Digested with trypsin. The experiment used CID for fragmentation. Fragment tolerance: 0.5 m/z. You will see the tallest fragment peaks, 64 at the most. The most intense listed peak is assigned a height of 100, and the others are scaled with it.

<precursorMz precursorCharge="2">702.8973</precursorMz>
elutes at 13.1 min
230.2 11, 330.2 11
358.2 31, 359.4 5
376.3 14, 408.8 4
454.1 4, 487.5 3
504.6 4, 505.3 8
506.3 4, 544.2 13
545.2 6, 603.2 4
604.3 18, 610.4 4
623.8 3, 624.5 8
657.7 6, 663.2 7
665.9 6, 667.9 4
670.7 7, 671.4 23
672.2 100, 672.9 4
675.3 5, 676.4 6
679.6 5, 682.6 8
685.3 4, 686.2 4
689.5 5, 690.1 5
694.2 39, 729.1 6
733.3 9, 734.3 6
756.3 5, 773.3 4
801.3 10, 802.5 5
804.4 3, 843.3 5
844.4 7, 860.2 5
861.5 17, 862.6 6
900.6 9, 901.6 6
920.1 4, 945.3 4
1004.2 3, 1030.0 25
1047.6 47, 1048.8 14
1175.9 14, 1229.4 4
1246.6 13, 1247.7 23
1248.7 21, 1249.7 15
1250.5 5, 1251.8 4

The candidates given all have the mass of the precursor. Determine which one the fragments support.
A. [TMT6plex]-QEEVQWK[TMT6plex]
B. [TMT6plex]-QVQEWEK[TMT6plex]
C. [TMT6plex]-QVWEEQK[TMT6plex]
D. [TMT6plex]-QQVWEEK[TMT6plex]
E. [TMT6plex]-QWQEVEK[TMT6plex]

Best fit: E

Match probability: 99%
Matched peaks: b3 at 672.2, y6 at 1047.6, precursor-H2O^2 at 694.2, b1 at 358.2, y3 at 604.3, y5 at 861.5, y1 at 376.3, b2 at 544.2, a1 at 330.2, b4 at 801.3, b5 at 900.6, y4 at 733.3, y2 at 505.3, y5-NH3 at 844.4, b5+i at 901.6, y5+i at 862.6, b2+i at 545.2, b4+i at 802.5